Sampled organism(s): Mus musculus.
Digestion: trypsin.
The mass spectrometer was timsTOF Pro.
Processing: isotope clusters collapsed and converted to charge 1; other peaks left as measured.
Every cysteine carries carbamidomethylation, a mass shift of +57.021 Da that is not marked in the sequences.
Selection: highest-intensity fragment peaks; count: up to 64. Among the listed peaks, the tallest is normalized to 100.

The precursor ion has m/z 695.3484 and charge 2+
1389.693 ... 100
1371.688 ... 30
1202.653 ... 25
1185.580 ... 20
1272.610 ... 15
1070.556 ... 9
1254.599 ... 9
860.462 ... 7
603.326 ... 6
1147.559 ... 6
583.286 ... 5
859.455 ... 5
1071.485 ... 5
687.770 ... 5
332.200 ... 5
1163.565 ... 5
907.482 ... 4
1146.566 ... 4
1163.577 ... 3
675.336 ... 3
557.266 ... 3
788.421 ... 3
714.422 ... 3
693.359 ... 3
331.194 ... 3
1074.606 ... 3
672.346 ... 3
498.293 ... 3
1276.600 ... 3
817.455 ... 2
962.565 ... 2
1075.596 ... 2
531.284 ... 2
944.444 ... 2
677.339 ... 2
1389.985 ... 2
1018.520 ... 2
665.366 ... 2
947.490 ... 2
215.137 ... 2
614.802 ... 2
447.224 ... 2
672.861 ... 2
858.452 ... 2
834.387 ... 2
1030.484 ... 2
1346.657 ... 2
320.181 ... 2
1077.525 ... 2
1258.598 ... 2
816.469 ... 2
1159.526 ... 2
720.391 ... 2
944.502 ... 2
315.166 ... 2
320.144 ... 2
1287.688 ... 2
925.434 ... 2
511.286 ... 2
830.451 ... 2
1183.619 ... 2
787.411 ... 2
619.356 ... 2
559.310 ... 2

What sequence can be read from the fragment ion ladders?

Precursor m/z = 695.3484, charge = 2+, neutral mass = 1388.682 Da.

Reading from the C-terminal end, the y series starts at water plus a proton (19.018):
y ion 320.144: +301.126 = a gap (could be D + W, in either order)
y ion 834.387: +514.243 = an unread stretch
y ion 947.490: +113.103 = L/I
y ion 1018.520: +71.030 = A
y ion 1147.559: +129.039 = E
y ion 1276.600: +129.041 = E
Subtract the last y ion from the whole peptide (MH+): 113.09 = L/I

b ions, from the N-terminus, starting at a proton (1.007):
b ion 693.359: +692.352 = an unread stretch
b ion 907.482: +214.123 = a gap (could be L/I + T, in either order)
b ion 1070.556: +163.074 = Y
b ion 1185.580: +115.024 = D
b ion 1272.610: +87.030 = S
Delta mass, final b ion to full peptide (MH+ minus water): 99.07 = V

Across the two ladders, b 693.359 to the complement of y 834.387: 137.05 = H

These singly charged ions give only part of the sequence: LEEALH[gap 214.123]YDSV. Leu and Ile weigh the same, so both are written L.

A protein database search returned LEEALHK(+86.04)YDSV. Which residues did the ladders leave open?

214.123: K(+86.04), 214.132 by calculation
Total: 1388.682 Da calculated, 1388.682 Da from the precursor.

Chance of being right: 90%
Annotated peaks: {"215.137": "a2", "320.144": "y3", "665.366": "a6", "675.336": "b6-H2O", "693.359": "b6", "834.387": "y6", "907.482": "b7", "947.490": "y7", "1018.520": "y8", "1070.556": "b8", "1147.559": "y9", "1185.580": "b9", "1254.599": "b10-H2O", "1258.598": "y10-H2O", "1272.610": "b10", "1276.600": "y10", "1389.693": "p"}